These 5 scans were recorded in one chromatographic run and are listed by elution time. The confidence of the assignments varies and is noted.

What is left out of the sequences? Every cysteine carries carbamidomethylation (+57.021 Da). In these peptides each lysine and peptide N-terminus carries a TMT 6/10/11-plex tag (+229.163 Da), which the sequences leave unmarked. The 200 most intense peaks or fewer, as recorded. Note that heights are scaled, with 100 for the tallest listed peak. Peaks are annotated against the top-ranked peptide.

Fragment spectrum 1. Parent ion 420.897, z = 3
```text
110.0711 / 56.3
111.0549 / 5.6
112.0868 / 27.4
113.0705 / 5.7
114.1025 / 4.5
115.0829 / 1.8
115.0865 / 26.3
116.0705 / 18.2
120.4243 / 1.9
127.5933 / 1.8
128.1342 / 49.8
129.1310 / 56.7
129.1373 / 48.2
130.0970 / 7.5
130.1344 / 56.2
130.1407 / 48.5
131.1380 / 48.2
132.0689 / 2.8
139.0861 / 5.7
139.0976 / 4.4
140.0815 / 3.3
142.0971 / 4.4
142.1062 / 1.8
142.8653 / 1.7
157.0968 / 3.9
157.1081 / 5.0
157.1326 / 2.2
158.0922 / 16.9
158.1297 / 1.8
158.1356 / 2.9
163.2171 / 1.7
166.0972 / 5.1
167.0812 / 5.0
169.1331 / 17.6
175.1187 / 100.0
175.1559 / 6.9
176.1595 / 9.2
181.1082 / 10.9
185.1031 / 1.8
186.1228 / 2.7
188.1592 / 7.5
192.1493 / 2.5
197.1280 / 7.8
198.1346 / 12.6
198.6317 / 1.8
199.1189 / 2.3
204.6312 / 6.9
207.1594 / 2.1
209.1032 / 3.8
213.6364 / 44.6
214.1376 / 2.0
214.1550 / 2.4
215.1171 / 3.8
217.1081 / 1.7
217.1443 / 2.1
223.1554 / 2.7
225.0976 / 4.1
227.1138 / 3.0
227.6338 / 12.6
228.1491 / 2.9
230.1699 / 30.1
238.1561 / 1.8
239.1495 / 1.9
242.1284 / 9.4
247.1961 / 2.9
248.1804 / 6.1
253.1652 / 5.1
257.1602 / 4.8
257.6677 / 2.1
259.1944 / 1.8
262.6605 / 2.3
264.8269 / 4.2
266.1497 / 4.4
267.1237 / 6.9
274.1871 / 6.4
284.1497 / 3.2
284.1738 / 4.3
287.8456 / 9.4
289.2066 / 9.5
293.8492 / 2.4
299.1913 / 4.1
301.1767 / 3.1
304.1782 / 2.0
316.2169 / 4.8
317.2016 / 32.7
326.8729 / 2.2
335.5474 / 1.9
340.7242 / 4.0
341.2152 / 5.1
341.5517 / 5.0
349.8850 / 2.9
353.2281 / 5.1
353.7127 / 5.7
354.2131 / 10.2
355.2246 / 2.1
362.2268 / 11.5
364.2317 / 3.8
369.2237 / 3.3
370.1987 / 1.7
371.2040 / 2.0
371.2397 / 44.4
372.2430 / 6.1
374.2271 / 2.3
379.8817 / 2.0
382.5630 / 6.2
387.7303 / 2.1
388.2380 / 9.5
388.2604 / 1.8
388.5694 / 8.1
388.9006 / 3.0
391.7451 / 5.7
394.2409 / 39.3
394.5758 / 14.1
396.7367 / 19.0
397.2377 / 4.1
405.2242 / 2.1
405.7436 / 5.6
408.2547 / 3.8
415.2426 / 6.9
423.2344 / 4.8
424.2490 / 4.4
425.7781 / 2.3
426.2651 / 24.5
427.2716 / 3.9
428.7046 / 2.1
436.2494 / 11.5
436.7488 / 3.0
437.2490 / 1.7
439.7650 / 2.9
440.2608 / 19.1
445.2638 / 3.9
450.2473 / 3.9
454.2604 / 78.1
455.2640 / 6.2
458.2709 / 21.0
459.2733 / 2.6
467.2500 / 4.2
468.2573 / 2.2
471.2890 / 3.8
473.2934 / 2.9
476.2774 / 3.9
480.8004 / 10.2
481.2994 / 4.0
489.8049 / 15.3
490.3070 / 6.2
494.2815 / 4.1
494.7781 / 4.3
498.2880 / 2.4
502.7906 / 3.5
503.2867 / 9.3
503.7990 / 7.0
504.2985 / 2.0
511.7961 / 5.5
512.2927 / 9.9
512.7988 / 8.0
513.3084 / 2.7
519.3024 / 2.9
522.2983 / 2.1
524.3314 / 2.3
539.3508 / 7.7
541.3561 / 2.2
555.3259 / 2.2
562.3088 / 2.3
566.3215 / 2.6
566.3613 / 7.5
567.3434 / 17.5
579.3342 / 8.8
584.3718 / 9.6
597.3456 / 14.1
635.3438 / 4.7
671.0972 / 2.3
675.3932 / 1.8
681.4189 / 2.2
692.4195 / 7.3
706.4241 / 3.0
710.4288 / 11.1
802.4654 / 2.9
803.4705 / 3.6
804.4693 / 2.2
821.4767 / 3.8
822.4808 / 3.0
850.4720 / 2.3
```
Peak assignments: 175.1187 -> y1; 274.1871 -> y2; 371.2397 -> y3; 186.1228 -> y3²⁺; 317.2016 -> b1; 454.2604 -> b2; 227.6338 -> b2²⁺; 567.3434 -> b3; 284.1738 -> b3²⁺; 362.2268 -> b4²⁺; 157.1081 -> y1-H2O; 158.0922 -> y1-NH3; 257.1602 -> y2-NH3; 353.2281 -> y3-H2O; 354.2131 -> y3-NH3; 440.2608 -> y4-H3PO4; 355.2246 -> y6-H3PO4²⁺; 436.2494 -> b2-H2O; 706.4241 -> b4-NH3; 353.7127 -> b4-NH3²⁺; 396.7367 -> b5-H3PO4²⁺; 445.2638 -> b6-H3PO4²⁺; 289.2066 -> a1; 426.2651 -> a2; 539.3508 -> a3; 388.2380 -> precursor-H3PO4³⁺; 169.1331 -> internal-PV-CO; 197.1280 -> internal-PV; 110.0711 -> Imm-H; 112.0868 -> Imm-R-NH3; 230.1699 -> tag ion; 128.1342 -> tag reporter; 129.1310 -> tag reporter; 129.1373 -> tag reporter; 130.1344 -> tag reporter; 130.1407 -> tag reporter; 131.1380 -> tag reporter; 372.2430 -> y3 isotope; 388.5694 -> precursor-H3PO4³⁺ isotope; 388.9006 -> precursor-H3PO4³⁺ 2nd isotope; 397.2377 -> b5-H3PO4²⁺ isotope; 427.2716 -> a2 isotope; 437.2490 -> b2-H2O isotope; 455.2640 -> b2 isotope
Assignment: SHLRS(+79.97)PVR
Probability: 0.99
Backbone bonds with an ion: 7 of 7

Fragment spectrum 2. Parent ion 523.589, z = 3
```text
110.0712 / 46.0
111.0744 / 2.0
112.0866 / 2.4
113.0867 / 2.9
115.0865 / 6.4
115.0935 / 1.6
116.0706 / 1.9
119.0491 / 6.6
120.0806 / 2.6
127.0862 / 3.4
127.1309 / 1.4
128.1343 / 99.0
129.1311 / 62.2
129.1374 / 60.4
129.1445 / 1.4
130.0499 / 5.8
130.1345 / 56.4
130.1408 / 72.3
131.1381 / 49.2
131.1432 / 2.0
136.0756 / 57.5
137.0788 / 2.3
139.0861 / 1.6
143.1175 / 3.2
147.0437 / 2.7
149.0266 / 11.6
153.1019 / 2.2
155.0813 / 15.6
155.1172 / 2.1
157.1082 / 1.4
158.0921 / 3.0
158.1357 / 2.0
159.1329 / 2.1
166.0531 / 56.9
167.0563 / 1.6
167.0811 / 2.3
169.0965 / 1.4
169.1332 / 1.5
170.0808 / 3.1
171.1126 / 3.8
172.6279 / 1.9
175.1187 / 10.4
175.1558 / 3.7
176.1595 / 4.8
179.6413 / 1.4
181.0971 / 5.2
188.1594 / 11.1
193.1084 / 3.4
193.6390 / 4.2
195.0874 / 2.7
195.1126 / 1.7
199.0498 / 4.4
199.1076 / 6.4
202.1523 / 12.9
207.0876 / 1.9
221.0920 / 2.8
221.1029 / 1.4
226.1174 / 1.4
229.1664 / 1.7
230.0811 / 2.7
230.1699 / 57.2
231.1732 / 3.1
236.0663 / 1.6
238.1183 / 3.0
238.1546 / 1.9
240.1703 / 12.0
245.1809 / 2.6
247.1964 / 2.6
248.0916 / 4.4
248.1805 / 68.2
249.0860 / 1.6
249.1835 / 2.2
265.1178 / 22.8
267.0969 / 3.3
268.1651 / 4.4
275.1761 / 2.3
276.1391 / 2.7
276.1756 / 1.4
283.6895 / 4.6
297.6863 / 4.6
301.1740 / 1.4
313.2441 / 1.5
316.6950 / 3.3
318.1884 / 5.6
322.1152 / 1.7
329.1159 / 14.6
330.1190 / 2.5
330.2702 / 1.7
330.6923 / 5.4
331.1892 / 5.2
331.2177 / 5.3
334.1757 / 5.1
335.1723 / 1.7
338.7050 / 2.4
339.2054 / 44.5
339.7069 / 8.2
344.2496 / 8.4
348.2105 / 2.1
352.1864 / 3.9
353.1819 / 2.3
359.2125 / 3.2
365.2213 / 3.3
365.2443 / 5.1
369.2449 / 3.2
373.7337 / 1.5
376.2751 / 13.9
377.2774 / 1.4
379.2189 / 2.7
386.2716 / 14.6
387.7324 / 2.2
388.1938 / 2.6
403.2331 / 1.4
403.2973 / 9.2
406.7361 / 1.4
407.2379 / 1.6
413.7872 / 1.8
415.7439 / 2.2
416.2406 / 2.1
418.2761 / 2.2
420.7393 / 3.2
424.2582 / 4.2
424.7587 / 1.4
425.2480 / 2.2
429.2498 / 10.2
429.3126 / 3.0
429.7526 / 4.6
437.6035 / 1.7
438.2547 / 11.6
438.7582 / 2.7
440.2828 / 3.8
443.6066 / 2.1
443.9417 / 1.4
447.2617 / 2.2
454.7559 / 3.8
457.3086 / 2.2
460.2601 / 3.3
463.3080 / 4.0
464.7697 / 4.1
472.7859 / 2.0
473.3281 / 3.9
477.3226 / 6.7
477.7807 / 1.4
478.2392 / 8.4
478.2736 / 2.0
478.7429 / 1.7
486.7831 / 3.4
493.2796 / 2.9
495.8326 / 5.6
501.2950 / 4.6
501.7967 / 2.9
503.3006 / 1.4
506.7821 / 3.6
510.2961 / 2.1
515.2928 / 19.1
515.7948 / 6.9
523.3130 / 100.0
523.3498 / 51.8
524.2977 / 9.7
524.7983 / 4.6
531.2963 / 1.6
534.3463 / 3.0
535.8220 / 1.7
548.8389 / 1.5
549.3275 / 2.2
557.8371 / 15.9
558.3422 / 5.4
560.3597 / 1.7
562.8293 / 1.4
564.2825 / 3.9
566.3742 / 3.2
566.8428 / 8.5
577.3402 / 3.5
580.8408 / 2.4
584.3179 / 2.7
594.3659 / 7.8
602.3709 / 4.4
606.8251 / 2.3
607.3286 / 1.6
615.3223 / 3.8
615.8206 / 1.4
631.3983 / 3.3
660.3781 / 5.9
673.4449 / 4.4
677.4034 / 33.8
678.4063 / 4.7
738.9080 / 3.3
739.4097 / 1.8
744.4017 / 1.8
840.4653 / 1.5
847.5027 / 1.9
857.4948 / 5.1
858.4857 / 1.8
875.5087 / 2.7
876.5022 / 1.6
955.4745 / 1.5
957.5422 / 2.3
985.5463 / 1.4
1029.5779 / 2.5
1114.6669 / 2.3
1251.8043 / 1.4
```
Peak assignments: nothing assigned
Assignment: no reliable match

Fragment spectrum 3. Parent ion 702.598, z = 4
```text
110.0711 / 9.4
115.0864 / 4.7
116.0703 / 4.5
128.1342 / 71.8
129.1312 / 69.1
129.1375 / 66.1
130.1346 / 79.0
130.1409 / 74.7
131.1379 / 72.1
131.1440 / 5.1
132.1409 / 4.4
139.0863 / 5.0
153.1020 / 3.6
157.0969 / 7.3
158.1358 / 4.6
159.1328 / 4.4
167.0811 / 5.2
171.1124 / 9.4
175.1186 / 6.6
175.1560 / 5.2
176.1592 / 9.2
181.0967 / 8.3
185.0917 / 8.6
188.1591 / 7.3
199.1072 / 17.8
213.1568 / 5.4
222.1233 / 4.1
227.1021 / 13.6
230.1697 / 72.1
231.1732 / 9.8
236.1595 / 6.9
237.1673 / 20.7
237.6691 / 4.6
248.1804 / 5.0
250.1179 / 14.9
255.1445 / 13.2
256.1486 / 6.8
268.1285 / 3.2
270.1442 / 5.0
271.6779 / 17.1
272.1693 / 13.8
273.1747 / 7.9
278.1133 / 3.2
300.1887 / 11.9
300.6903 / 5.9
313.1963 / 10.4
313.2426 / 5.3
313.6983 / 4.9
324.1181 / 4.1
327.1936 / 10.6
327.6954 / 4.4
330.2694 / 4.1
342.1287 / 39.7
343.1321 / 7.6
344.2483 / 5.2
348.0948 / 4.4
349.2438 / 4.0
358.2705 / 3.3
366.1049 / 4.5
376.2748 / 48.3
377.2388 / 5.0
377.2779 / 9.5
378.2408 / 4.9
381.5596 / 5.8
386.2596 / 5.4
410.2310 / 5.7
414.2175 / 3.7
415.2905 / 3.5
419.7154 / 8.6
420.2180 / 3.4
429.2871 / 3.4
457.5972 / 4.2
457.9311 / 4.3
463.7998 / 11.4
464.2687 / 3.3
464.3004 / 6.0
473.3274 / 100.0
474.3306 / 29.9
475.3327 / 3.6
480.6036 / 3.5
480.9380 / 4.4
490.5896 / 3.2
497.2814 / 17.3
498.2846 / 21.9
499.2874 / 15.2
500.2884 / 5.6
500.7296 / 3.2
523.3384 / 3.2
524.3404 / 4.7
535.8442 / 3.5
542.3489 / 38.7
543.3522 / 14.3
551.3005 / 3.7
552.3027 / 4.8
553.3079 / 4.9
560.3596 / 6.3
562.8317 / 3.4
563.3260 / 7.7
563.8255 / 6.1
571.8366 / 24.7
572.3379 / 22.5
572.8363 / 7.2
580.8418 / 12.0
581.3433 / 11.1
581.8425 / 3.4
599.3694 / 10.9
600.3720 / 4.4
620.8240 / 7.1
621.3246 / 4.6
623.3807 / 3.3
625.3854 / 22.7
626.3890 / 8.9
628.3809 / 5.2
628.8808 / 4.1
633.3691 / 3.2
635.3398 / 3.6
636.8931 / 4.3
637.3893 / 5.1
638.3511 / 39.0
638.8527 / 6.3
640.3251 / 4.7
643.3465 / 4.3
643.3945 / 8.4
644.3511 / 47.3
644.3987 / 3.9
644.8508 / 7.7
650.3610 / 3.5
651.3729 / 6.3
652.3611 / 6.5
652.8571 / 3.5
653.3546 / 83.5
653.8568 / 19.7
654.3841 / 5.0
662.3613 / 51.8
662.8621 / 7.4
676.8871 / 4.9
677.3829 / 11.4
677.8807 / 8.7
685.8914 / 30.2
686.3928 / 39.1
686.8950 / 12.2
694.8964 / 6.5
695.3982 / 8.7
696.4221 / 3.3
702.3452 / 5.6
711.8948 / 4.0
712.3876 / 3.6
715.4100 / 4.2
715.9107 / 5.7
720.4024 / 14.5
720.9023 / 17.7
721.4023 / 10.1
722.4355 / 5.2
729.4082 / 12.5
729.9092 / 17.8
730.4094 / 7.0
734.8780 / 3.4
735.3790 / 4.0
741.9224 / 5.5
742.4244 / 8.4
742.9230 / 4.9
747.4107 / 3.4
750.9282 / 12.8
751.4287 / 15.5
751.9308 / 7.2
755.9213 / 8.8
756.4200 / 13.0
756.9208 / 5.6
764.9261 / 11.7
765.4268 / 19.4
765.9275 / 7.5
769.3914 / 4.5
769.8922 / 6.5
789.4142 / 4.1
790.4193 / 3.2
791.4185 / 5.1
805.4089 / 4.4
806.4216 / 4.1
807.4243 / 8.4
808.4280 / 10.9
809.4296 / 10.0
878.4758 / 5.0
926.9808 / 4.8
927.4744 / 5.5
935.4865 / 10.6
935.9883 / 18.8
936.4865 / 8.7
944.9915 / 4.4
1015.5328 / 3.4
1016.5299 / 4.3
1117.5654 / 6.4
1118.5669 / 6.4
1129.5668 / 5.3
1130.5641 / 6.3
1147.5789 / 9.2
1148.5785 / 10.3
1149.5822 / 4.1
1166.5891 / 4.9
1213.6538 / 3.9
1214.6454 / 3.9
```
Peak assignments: 376.2748 -> y1; 473.3274 -> y2; 237.1673 -> y2²⁺; 640.3251 -> y3; 419.7154 -> y5²⁺; 429.2871 -> b3²⁺; 620.8240 -> b6²⁺; 414.2175 -> b6³⁺; 734.8780 -> b8²⁺; 542.3489 -> y3-H3PO4; 271.6779 -> y3-H3PO4²⁺; 643.3945 -> y4-H3PO4; 463.7998 -> b4-H3PO4²⁺; 571.8366 -> b6-H3PO4²⁺; 628.3809 -> b7-H3PO4²⁺; 685.8914 -> b8-H3PO4²⁺; 729.4082 -> b9-H3PO4²⁺; 769.3914 -> b9-H2O²⁺; 764.9261 -> b10-H3PO4²⁺; 935.4865 -> b13-H3PO4²⁺; 324.1181 -> internal-PED-H2O; 342.1287 -> internal-PED; 348.0948 -> internal-PTS(+79.97)-H2O; 366.1049 -> internal-PTS(+79.97); 230.1697 -> tag ion; 128.1342 -> tag reporter; 129.1312 -> tag reporter; 129.1375 -> tag reporter; 130.1346 -> tag reporter; 130.1409 -> tag reporter; 131.1379 -> tag reporter; 131.1440 -> tag reporter; 132.1409 -> tag reporter isotope; 231.1732 -> tag ion isotope; 237.6691 -> y2²⁺ isotope; 343.1321 -> internal-PED isotope; 377.2779 -> y1 isotope; 420.2180 -> y5²⁺ isotope; 464.3004 -> b4-H3PO4²⁺ isotope; 474.3306 -> y2 isotope; 475.3327 -> y2 2nd isotope; 543.3522 -> y3-H3PO4 isotope; 572.3379 -> b6-H3PO4²⁺ isotope; 572.8363 -> b6-H3PO4²⁺ 2nd isotope; 621.3246 -> b6²⁺ isotope; 628.8808 -> b7-H3PO4²⁺ isotope; 644.3987 -> y4-H3PO4 isotope; 686.3928 -> b8-H3PO4²⁺ isotope; 686.8950 -> b8-H3PO4²⁺ 2nd isotope; 729.9092 -> b9-H3PO4²⁺ isotope; 730.4094 -> b9-H3PO4²⁺ 2nd isotope; 735.3790 -> b8²⁺ isotope; 765.4268 -> b10-H3PO4²⁺ isotope; 765.9275 -> b10-H3PO4²⁺ 2nd isotope; 769.8922 -> b9-H2O²⁺ isotope; 935.9883 -> b13-H3PO4²⁺ isotope; 936.4865 -> b13-H3PO4²⁺ 2nd isotope
Assignment: RKNS(+79.97)TDLDSAPEDPTS(+79.97)PK with an M+2 precursor
Probability: 0.90
Could also be: RKNST(+79.97)DLDSAPEDPTS(+79.97)PK with an M+2 precursor - 0.05
Backbone bonds with an ion: 7 of 17

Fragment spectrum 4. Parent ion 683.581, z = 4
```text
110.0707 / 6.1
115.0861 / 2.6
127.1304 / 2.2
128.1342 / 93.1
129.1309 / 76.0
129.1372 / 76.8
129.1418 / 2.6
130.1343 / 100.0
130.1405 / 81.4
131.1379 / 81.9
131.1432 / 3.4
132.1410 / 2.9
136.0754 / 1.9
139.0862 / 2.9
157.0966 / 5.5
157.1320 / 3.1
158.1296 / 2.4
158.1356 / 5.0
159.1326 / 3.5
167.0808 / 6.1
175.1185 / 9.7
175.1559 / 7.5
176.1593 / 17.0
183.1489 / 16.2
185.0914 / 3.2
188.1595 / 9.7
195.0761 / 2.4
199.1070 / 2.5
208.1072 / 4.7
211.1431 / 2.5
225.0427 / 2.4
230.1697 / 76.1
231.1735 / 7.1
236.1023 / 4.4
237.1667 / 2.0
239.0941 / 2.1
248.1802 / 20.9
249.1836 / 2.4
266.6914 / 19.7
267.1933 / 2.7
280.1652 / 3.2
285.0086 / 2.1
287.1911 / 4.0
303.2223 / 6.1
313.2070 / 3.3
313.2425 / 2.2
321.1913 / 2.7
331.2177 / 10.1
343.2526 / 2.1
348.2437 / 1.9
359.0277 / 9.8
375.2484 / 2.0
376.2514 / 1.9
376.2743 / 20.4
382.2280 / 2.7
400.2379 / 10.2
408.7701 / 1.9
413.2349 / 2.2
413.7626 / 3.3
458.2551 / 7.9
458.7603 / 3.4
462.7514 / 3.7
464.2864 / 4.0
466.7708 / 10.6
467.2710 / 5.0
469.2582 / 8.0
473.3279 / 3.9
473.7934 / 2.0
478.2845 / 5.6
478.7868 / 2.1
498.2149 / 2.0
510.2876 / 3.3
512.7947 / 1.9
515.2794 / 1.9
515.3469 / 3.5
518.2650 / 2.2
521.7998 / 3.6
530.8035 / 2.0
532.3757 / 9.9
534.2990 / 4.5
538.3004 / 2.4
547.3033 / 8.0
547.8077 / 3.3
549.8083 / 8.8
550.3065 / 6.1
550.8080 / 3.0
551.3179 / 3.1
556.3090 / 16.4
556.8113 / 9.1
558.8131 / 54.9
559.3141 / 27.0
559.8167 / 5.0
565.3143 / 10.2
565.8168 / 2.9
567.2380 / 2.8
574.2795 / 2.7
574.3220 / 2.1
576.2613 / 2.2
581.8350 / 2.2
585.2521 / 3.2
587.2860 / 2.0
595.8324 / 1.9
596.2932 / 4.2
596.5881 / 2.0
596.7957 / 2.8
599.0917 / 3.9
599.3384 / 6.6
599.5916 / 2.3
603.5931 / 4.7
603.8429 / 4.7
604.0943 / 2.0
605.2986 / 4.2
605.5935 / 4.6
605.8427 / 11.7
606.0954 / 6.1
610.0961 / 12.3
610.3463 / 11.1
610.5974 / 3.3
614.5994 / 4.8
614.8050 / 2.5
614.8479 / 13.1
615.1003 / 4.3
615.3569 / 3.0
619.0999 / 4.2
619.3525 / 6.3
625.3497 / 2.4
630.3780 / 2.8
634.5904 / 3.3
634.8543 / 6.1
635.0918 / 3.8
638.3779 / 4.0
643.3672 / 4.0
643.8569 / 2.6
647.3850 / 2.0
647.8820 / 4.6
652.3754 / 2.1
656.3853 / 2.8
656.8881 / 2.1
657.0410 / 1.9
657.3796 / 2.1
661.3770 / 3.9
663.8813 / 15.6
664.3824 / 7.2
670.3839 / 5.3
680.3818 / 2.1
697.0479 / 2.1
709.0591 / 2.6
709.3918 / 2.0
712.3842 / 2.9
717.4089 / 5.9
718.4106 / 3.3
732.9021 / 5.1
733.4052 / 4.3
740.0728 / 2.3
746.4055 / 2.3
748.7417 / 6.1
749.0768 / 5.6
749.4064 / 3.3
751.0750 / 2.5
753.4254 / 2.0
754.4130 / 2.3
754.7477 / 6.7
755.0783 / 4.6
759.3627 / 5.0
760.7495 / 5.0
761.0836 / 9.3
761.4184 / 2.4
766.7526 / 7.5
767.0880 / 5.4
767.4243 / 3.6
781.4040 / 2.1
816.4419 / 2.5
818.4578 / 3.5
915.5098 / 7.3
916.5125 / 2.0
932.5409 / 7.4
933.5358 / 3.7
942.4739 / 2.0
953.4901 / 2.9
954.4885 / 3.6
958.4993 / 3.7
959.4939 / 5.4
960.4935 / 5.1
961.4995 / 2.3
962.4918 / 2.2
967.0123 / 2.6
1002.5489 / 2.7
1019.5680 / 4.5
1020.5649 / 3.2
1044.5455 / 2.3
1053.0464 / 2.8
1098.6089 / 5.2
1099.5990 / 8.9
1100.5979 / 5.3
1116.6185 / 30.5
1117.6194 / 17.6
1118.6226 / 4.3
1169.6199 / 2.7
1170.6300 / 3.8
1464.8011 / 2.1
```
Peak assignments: 376.2743 -> y1; 532.3757 -> y2; 266.6914 -> y2²⁺; 932.5409 -> y6; 466.7708 -> y6²⁺; 1019.5680 -> y7; 510.2876 -> y7²⁺; 1116.6185 -> y8; 558.8131 -> y8²⁺; 663.8813 -> y10²⁺; 331.2177 -> b1; 498.2149 -> b2; 576.2613 -> b5²⁺; 515.3469 -> y2-NH3; 630.3780 -> y3-NH3; 717.4089 -> y4-NH3; 818.4578 -> y5-NH3; 915.5098 -> y6-NH3; 458.2551 -> y6-NH3²⁺; 1002.5489 -> y7-NH3; 1098.6089 -> y8-H2O; 1099.5990 -> y8-NH3; 549.8083 -> y8-H2O²⁺; 400.2379 -> b2-H3PO4; 567.2380 -> b3-H3PO4; 462.7514 -> b4-H3PO4²⁺; 303.2223 -> a1; 585.2521 -> internal-PSPTSD; 230.1697 -> tag ion; 127.1304 -> tag reporter; 128.1342 -> tag reporter; 129.1309 -> tag reporter; 129.1372 -> tag reporter; 129.1418 -> tag reporter; 130.1343 -> tag reporter; 130.1405 -> tag reporter; 131.1379 -> tag reporter; 131.1432 -> tag reporter; 132.1410 -> tag reporter isotope; 231.1735 -> tag ion isotope; 267.1933 -> y2²⁺ isotope; 458.7603 -> y6-NH3²⁺ isotope; 467.2710 -> y6²⁺ isotope; 550.3065 -> y8-H2O²⁺ isotope; 550.8080 -> y8-H2O²⁺ 2nd isotope; 559.3141 -> y8²⁺ isotope; 559.8167 -> y8²⁺ 2nd isotope; 664.3824 -> y10²⁺ isotope; 718.4106 -> y4-NH3 isotope; 916.5125 -> y6-NH3 isotope; 933.5358 -> y6 isotope; 1020.5649 -> y7 isotope; 1100.5979 -> y8-NH3 isotope; 1117.6194 -> y8 isotope; 1118.6226 -> y8 2nd isotope
Assignment: TS(+79.97)S(+79.97)KESS(+79.97)PIPSPTSDRK
Probability: 0.65
Could also be: TS(+79.97)S(+79.97)KES(+79.97)SPIPSPTSDRK - 0.15; T(+79.97)SS(+79.97)KESS(+79.97)PIPSPTSDRK - 0.10

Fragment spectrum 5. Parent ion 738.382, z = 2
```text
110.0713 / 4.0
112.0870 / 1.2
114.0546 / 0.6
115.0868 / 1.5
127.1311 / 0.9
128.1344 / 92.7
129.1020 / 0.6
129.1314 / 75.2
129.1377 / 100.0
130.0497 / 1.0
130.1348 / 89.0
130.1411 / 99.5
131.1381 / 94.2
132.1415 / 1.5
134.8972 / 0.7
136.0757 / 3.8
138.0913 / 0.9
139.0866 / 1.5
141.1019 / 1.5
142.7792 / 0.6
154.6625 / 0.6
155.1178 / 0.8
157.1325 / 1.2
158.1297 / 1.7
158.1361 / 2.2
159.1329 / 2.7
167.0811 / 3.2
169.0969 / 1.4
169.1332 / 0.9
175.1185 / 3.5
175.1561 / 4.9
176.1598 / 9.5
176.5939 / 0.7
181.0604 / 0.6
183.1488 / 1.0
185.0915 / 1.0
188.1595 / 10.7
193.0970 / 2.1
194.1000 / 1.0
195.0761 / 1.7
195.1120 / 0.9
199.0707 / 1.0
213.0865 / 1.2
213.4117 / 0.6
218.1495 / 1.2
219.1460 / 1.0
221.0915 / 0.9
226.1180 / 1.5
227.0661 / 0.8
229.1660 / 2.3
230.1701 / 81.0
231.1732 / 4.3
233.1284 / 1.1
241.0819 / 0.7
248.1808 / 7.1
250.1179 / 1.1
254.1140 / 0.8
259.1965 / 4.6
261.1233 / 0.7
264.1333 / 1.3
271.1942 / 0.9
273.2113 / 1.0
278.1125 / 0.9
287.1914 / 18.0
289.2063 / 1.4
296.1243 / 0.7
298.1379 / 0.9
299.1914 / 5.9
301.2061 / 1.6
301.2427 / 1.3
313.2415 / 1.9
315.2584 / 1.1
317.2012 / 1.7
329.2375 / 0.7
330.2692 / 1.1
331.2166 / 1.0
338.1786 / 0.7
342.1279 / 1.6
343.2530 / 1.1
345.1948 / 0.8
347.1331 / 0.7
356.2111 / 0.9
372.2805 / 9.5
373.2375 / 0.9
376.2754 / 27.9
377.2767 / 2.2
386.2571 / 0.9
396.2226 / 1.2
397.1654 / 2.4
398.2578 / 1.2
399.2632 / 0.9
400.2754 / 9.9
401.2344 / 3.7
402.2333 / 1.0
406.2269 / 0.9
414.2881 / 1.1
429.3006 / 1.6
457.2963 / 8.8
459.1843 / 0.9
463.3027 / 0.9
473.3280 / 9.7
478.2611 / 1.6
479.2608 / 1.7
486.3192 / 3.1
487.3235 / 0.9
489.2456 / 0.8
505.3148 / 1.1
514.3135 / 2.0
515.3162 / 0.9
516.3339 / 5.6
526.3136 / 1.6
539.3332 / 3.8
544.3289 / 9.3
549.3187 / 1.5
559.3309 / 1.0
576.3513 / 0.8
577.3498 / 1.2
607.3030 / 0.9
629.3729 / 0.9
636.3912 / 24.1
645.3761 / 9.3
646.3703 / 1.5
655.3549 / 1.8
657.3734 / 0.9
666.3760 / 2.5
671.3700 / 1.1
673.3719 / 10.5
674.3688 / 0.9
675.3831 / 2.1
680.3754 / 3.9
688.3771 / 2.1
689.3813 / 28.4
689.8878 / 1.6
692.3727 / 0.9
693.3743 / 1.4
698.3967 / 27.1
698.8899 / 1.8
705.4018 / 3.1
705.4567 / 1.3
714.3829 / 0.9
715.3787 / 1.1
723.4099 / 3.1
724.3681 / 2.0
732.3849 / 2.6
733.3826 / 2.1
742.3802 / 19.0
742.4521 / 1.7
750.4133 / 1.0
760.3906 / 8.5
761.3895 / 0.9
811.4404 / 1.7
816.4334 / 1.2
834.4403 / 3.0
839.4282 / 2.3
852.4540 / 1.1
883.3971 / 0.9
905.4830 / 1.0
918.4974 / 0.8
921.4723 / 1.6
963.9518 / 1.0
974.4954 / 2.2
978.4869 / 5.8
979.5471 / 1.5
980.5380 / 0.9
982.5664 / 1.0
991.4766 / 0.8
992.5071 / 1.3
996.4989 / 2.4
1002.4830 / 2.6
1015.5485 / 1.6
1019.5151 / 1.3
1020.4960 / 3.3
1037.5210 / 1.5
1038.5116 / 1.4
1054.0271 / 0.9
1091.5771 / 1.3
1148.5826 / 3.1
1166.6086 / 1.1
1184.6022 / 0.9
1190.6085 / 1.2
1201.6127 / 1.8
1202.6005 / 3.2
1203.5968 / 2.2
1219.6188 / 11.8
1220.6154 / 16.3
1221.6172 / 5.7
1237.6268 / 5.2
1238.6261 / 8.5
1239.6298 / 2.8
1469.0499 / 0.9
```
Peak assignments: 376.2754 -> y1; 539.3332 -> y2; 636.3912 -> y3; 287.1914 -> b1; 400.2754 -> b2; 457.2963 -> b3; 544.3289 -> b4; 673.3719 -> b5; 526.3136 -> b4-H2O; 655.3549 -> b5-H2O; 259.1965 -> a1; 372.2805 -> a2; 429.3006 -> a3; 516.3339 -> a4; 645.3761 -> a5; 136.0757 -> Imm-Y; 230.1701 -> tag ion; 127.1311 -> tag reporter; 128.1344 -> tag reporter; 129.1314 -> tag reporter; 129.1377 -> tag reporter; 130.1348 -> tag reporter; 130.1411 -> tag reporter; 131.1381 -> tag reporter; 132.1415 -> tag reporter isotope; 231.1732 -> tag ion isotope; 377.2767 -> y1 isotope
Assignment: GLGSES(+79.97)PYK
Probability: 0.99
Backbone bonds with an ion: 8 of 8

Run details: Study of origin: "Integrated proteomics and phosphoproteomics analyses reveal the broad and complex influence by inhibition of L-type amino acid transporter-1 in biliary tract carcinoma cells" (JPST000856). Sample from Homo sapiens. Sample conditions: strain: KKU-213; material: biliary tract cancer cells; extract: IMAC phosphopeptide enrichment. Proteins were subjected to digestion with trypsin. Instrument | Q Exactive.